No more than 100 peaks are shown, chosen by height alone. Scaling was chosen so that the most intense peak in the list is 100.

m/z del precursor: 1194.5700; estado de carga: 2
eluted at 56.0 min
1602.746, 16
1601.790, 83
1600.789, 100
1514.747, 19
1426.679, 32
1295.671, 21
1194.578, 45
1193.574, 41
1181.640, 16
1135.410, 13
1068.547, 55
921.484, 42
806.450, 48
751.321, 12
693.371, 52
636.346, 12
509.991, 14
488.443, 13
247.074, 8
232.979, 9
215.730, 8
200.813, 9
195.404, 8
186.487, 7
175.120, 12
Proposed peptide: AQSSQDAVSSMNLFDLGGQYLR as its M+1 isotope
Confidence in the match: 85%
Modified residues: none; Elemental formula: C101H159N29O36S; Matched intensity: 63%; Bonds covered: 9 of 21; From protein: Poly(U)-binding-splicing factor PUF60 (PUF60, Q9UHX1); Protein positions: 277-298; Neutral mass: 2387.125 Da (M+1 peak)
Peak identities:
175.120 → y1
636.346 → y5
693.371 → y6
806.450 → y7
921.484 → y8
1068.547 → y9
1181.640 → y10
1295.671 → y11
1600.789 → y14
1601.790 → y14 isotope

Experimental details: The analysed material came from Homo sapiens. The protease used was trypsin. Fragment ions were generated by HCD.